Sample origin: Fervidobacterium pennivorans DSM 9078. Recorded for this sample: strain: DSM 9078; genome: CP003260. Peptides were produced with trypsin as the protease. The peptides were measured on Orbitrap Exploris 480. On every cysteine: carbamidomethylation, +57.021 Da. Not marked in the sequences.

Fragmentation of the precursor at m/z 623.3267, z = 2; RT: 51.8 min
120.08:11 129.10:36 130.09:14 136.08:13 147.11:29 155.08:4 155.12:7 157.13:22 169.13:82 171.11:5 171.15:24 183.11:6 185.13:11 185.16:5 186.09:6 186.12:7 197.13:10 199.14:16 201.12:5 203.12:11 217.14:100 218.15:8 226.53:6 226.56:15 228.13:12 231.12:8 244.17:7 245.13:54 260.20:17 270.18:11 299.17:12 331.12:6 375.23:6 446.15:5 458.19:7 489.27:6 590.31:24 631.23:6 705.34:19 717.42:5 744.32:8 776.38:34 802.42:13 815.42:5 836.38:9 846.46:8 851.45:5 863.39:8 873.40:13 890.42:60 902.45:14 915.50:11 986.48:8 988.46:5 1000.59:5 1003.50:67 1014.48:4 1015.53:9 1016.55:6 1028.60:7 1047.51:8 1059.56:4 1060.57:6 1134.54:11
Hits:
#1 VVALYLEHSQS (70%)
#2 VMISYWYRK (15%)
Another sequence also explains some of the peaks.
Identified fragments (first sequence): a2 (171.15); b2 (199.14); immonium Y (136.08); b3 (270.18); y9 (1047.51); y7 (863.39); y4 (458.19)
Likely also present: LMLNADTNDLK, charge 2, m/z 624.32; its peaks: y1 (147.11); b2 (245.13); y2 (260.20); y4 (489.27); y5 (590.31); y6 (705.34); y7 (776.38); y8 (890.42); y9 (1003.50); y10 (1134.54)